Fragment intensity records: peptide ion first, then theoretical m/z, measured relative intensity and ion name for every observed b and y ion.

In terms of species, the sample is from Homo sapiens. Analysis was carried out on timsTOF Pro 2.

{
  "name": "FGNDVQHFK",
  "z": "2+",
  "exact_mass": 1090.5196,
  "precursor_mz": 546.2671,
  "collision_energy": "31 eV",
  "peaks": [[319.140, 921, "b3"], [431.240, 694, "y3"], [434.167, 676, "b4"], [559.299, 903, "y4"], [658.367, 939, "y5"], [661.294, 622, "b6"], [773.394, 168, "y6"], [798.353, 497, "b7"], [887.437, 389, "y7"], [944.458, 999, "y8"], [945.421, 544, "b8"]]
}

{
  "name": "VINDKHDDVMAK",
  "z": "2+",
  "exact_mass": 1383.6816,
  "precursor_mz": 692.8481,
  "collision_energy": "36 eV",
  "peaks": [[442.230, 737, "b4"], [448.259, 999, "y4"], [570.325, 737, "b5"], [678.313, 872, "y6"], [707.383, 588, "b6"], [815.372, 163, "y7"], [937.437, 475, "b8"], [943.467, 921, "y8"], [1036.506, 843, "b9"], [1172.536, 652, "y10"]]
}

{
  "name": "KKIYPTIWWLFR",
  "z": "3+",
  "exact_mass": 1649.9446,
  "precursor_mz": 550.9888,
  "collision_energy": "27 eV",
  "peaks": [[322.187, 285, "y2"], [370.281, 730, "b3"], [422.768, 999, "b7(2+)"], [435.271, 817, "y3"], [515.808, 618, "b8(2+)"], [608.847, 983, "b9(2+)"], [621.351, 70, "y4"], [731.445, 526, "b6"], [807.430, 644, "y5"], [844.529, 693, "b7"], [1030.608, 521, "b8"]]
}

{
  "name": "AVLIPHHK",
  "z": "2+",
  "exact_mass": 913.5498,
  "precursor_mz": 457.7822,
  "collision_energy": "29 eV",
  "peaks": [[284.172, 511, "y2"], [421.231, 383, "y3"], [518.283, 882, "y4"], [631.367, 999, "y5"], [631.393, 266, "b6"], [744.452, 305, "y6"]]
}

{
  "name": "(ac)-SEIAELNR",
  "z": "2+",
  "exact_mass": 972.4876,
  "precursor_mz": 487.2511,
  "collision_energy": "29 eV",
  "peaks": [[289.162, 199, "y2"], [402.246, 135, "y3"], [531.289, 206, "y4"], [602.326, 999, "y5"], [715.410, 646, "y6"], [844.452, 131, "y7"]]
}